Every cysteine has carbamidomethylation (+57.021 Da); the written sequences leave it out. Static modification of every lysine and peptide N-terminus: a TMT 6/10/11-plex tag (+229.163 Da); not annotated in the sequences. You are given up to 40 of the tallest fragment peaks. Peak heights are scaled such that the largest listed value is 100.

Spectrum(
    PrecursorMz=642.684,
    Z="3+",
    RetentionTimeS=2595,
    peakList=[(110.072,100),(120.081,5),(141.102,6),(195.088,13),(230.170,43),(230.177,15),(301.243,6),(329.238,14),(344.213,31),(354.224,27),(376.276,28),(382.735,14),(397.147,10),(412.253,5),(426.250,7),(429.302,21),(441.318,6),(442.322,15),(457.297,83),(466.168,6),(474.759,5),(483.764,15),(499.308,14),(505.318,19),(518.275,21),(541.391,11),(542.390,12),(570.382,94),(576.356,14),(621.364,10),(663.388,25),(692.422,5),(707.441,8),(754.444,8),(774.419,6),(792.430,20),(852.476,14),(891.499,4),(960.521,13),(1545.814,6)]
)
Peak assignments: y1 +K at 376.276 | y2 +E at 505.318 | y3 +A at 576.356 | y4 +S at 663.388 | y5 +E at 792.430 | y6 +V at 891.499 | y7 +S[-18.0106] at 960.521 | b1 +N at 344.213 | b2 +I at 457.297 | b3 +I at 570.382 | b4 +H at 707.441 | b4++ at 354.224 | b5++ +G at 382.735 | b6++ +S at 426.250 | b7++ +D at 483.764 | b8++ +S[-18.0106] at 518.275 | y5-H2O at 774.419 | b7-H2O++ at 474.759 | a2 at 429.302 | a3 at 542.390 | int. HG at 195.088 | int. HGSD at 397.147 | imm H at 110.072 | intact tag at 230.170
Match: NIIHGSDS[-18.0106]VESAEK
Posterior probability: 90%
Close rivals: none in contention
Modifications: dehydration on S8 | Chemical formula: C77[13C]8H138N20[15N]2O28 | Theoretical neutral mass: 1925.0260 Da | Share of listed intensity explained: 81% | Cleavages seen: 13 of 13 | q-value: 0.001 | Organism: Homo sapiens | Measured neutral mass: 1925.030 Da | Order taken from the database: none

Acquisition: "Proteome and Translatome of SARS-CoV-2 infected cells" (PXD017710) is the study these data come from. The specimen is from Homo sapiens. Recorded for this sample: run type: fraction series; material: cells; fraction: 7. Digestion enzyme: trypsin. The measurements used Q Exactive HF as the mass spectrometer and HCD for fragmentation.